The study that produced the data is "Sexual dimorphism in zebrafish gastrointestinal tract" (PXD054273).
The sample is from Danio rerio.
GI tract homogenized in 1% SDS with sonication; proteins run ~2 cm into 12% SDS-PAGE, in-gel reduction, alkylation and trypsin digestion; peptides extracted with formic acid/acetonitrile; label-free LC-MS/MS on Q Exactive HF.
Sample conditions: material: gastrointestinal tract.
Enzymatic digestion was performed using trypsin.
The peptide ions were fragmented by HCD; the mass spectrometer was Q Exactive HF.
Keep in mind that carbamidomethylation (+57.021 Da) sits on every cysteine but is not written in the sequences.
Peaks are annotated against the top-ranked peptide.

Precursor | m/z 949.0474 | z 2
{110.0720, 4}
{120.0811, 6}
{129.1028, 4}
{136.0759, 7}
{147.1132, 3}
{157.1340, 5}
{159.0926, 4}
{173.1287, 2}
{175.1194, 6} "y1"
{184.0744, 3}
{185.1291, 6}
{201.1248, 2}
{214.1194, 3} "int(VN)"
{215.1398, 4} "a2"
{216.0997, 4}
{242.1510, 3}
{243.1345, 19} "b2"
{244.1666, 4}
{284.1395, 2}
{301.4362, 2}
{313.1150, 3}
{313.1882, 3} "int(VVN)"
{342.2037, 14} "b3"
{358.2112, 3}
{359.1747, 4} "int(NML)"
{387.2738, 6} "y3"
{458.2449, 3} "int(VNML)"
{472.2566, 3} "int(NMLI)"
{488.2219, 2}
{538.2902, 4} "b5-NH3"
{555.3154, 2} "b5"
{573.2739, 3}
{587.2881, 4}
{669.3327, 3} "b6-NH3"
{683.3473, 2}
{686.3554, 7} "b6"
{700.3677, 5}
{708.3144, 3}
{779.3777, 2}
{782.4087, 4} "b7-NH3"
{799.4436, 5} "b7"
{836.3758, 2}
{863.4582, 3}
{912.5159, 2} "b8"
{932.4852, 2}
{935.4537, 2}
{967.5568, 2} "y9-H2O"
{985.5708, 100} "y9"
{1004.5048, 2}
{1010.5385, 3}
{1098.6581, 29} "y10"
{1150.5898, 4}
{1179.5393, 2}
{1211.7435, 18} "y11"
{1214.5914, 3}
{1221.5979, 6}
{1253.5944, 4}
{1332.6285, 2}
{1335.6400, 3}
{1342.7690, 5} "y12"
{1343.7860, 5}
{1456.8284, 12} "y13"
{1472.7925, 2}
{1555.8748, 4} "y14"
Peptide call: IEVVNMLIPTSVVDIVR
Estimated probability: 0.99
Precursor mass error: +2.5 ppm
Matched intensity: 66%
Protein match: Erlin-1 (erlin1, Q58EG2)
Species: Danio rerio
Measured neutral mass: 1896.080 Da
Order not shown by the fragments: I1-E2, P9-D14, I15-V16